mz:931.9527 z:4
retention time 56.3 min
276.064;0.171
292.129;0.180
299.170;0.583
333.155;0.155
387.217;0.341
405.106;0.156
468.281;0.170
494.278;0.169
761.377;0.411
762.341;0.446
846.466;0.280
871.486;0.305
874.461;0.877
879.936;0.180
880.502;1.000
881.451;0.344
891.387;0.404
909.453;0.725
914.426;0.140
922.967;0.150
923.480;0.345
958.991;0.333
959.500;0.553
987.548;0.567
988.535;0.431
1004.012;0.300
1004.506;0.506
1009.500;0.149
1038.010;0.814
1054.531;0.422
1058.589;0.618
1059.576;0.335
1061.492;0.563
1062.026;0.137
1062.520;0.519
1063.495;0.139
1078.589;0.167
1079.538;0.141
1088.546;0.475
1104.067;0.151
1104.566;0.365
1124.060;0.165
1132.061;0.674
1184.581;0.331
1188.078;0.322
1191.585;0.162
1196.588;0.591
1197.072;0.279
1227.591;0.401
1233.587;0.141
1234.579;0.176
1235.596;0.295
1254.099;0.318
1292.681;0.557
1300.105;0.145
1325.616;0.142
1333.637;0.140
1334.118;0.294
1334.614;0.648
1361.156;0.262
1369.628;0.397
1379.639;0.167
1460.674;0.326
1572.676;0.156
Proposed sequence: MVRPGYGLLAC[Carbamidomethyl]DESTGTVGTRLESIGLENTEENR (99%)
Modifications: carbamidomethylation on C11
Molecular formula: C154H254N46O57S2
Monoisotopic mass: 3723.7832 Da
Mass error: -0.4 ppm
Bonds covered: 17 of 33
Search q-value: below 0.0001
Species: Phaeodactylum tricornutum
Neutral mass: 3723.782 Da
Labelled peaks: {"276.064": "int. C[Carbamidomethyl]D", "387.217": "b_3", "405.106": "int. C[Carbamidomethyl]DE", "494.278": "b_9^2", "761.377": "b_7", "762.341": "y_6", "846.466": "a_8", "874.461": "b_8", "891.387": "y_7", "909.453": "y_16^2", "958.991": "y_17^2", "959.500": "y_17^2+i", "987.548": "b_9", "1009.500": "y_18^2", "1038.010": "y_19^2", "1058.589": "b_10", "1061.492": "y_9", "1079.538": "y_20-H2O^2", "1088.546": "y_20^2", "1132.061": "y_21^2", "1188.078": "y_22-NH3^2", "1196.588": "y_22^2", "1254.099": "y_23^2", "1325.616": "y_24-NH3^2", "1333.637": "b_12", "1334.118": "y_24^2", "1334.614": "y_24^2+i", "1361.156": "b_26^2", "1369.628": "y_25^2"}

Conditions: The material is from Phaeodactylum tricornutum. The sample: material: cells. enzyme=trypsin. Acquisition instrument: Q Exactive Plus.